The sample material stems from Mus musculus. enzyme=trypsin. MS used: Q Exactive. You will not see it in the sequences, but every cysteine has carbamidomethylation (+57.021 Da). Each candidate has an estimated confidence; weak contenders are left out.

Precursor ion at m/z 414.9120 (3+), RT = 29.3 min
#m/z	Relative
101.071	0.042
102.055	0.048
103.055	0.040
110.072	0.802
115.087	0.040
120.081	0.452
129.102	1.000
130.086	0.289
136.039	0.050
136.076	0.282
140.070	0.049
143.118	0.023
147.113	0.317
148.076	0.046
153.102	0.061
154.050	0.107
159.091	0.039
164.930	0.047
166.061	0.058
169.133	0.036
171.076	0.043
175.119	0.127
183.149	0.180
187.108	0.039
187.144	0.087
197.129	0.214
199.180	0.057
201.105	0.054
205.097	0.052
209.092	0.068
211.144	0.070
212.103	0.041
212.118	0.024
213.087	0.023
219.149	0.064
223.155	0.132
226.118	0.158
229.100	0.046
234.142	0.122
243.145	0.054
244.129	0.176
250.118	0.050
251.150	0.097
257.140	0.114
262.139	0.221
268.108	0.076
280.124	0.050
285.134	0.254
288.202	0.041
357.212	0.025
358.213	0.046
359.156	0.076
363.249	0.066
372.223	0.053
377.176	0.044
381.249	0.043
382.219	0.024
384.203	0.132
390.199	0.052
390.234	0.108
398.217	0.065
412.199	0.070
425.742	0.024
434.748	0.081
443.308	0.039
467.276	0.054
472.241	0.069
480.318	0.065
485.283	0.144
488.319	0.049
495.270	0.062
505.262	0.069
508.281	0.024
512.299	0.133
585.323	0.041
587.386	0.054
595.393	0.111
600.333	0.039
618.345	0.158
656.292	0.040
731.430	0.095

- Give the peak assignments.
  147.113 -> y1 +K | 262.139 -> y2 +D | 390.234 -> y3 +K | 505.262 -> y4 +D | 618.345 -> y5 +L | 731.430 -> y6 +I | 434.748 -> y7²⁺ +H | 508.281 -> y8²⁺ +F | 512.299 -> b4 | 129.102 -> y1-H2O | 130.086 -> y1-NH3 | 244.129 -> y2-H2O | 372.223 -> y3-H2O | 187.108 -> y3-NH3²⁺ | 600.333 -> y5-H2O | 357.212 -> y6-H2O²⁺ | 425.742 -> y7-H2O²⁺ | 211.144 -> b2-NH3 | 358.213 -> b3-NH3 | 495.270 -> b4-NH3 | 359.156 -> int(DKD) | 384.203 -> int(VFH) | 398.217 -> int(FHI) | 472.241 -> int(LDKD) | 110.072 -> H immonium | 120.081 -> F immonium

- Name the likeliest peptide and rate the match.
  KVFHILDKDK [0.99]

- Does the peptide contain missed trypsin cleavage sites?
  Yes, 2: after K1 and K8.

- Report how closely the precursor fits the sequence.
  The expected m/z is 414.9117, making the error +0.8 ppm.